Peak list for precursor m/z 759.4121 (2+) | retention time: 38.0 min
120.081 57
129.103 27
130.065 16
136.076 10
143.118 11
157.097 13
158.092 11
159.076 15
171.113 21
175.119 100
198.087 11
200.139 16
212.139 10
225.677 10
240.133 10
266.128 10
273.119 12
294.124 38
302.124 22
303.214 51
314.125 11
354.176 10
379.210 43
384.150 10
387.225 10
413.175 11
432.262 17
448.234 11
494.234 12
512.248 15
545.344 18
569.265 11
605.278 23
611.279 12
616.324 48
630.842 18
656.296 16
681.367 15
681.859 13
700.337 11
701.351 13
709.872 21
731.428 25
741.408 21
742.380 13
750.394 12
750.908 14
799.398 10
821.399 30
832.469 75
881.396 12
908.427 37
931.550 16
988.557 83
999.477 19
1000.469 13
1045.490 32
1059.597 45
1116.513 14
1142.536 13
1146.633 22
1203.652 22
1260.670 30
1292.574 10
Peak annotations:
a2: 129.103
b2: 157.097
y1-NH3: 158.092
internal-GT: 159.076
y1: 175.119
b3-H2O: 240.133
internal-GTGG: 273.119
y2: 303.214
b5-H2O: 354.176
y3: 432.262
b7-H2O: 512.248
y4: 545.344
b8-H2O: 569.265
y12(2+): 630.842
y13(2+): 681.367
y14-NH3(2+): 701.351
y14(2+): 709.872
y5: 731.428
prec-H2O(2+): 750.394
prec-NH3(2+): 750.908
y6: 832.469
y7: 931.550
y8: 988.557
y9: 1059.597
y10: 1146.633
y11: 1203.652
y12: 1260.670
Interpretation: VGTGGSAGVTWLEKR - 99%
PTMs: none | Chemical formula: C66H108N20O21 | Mass error: +6.5 ppm | Matched intensity: 51% | Bonds covered: 14 of 14 | Measured neutral mass: 1516.810 Da | Residues whose order the peaks leave open: none

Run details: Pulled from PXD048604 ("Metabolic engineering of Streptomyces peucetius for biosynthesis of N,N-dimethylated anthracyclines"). Source organism: Streptomyces peucetius subsp. caesius. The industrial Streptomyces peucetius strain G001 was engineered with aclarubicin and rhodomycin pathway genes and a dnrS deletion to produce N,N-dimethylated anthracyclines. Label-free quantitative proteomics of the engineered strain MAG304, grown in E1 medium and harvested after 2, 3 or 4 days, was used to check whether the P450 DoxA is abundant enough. The digesting enzyme was trypsin. Fragmentation by HCD; spectra measured on Q Exactive HF.